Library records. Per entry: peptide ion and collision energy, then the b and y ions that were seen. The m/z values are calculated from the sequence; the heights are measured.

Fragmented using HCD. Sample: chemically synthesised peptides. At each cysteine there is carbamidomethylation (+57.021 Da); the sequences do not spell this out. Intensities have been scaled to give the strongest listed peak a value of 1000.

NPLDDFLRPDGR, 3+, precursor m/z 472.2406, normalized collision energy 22
212.103; 99 (b2) / 222.614; 42 (y4 2+) / 232.140; 113 (y2) / 300.664; 99 (y5 2+) / 325.187; 85 (b3) / 357.206; 127 (y6 2+) / 430.741; 240 (y7 2+) / 440.214; 14 (b4) / 444.220; 99 (y4) / 488.254; 183 (y8 2+) /
545.767; 1000 (y9 2+) / 592.291; 28 (b10 2+) / 602.309; 606 (y10 2+) / 650.836; 240 (y11 2+)

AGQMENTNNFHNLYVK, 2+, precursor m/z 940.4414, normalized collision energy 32
129.066; 200 (b2) / 147.113; 390 (y1) / 246.181; 390 (y2) / 257.124; 1000 (b3) / 388.165; 140 (b4) / 409.245; 390 (y3) / 517.208; 110 (b5) / 522.329; 180 (y4) / 574.796; 20 (y9 2+) / 631.250; 50 (b6) /
636.372; 320 (y5) / 679.781; 60 (b12 2+) / 682.341; 70 (y11 2+) / 732.298; 50 (b7) / 736.323; 80 (b13 2+) / 746.863; 70 (y12 2+) / 773.430; 420 (y6) / 812.383; 100 (y13 2+) / 817.854; 30 (b14 2+) / 846.341; 20 (b8) /
867.389; 60 (b15 2+) / 876.412; 30 (y14 2+) / 904.923; 20 (y15 2+) / 920.499; 180 (y7) / 960.384; 50 (b9) / 1034.542; 170 (y8) / 1107.452; 30 (b10) / 1148.585; 260 (y9) / 1244.511; 80 (b11) / 1249.632; 260 (y10) /
1358.554; 100 (b12) / 1363.675; 340 (y11) / 1471.638; 90 (b13) / 1492.718; 280 (y12) / 1623.758; 110 (y13) / 1634.702; 70 (b14)

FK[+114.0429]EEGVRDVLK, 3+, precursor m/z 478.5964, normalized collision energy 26
147.113; 380 (y1) / 260.197; 50 (y2) / 359.265; 170 (y3) / 390.214; 110 (b2) / 393.745; 200 (y7 2+) / 458.267; 240 (y8 2+) / 480.749; 10 (b7 2+) / 519.256; 70 (b3) / 522.788; 1000 (y9 2+) / 538.262; 440 (b8 2+) /
587.796; 650 (b9 2+) / 643.857; 520 (y10 2+) / 644.338; 930 (b10 2+) / 648.299; 70 (b4) / 705.320; 20 (b5) / 1044.568; 10 (y9) / 1174.585; 40 (b9)